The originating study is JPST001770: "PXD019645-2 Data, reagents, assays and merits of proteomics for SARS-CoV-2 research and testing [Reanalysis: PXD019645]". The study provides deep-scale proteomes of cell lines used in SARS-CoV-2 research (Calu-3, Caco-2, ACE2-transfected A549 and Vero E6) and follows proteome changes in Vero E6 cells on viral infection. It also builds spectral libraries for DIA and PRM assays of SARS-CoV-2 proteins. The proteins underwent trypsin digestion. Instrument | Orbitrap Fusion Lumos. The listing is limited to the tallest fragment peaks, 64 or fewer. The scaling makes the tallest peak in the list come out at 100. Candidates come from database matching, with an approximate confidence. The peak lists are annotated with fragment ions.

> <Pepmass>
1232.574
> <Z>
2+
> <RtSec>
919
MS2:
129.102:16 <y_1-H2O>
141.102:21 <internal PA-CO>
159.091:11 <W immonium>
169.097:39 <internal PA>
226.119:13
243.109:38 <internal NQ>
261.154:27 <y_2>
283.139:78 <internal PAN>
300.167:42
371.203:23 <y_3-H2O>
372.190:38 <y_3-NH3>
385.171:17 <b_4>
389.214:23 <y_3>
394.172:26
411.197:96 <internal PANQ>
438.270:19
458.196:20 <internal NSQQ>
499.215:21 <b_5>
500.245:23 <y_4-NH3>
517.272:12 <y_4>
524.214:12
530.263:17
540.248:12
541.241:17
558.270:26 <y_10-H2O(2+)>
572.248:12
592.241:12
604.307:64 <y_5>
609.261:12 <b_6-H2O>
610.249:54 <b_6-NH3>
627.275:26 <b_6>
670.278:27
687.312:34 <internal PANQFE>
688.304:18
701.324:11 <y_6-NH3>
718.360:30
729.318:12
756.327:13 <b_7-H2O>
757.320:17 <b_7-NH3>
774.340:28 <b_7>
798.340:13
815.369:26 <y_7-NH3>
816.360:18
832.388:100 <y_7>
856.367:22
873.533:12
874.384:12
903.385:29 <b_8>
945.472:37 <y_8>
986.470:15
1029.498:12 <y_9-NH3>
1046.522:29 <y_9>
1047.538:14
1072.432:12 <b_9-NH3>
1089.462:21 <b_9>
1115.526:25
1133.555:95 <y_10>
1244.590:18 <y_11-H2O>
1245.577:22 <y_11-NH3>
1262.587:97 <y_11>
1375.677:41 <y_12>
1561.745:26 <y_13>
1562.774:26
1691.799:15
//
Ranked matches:
#1 TDPANQFEWLESTLNNSQQNK (confidence 99%)
Mods: none
Theoretical neutral mass: 2463.1302 Da
Precursor neutral mass: 2463.133 Da
Order taken from the database: T1-A4, N20-K21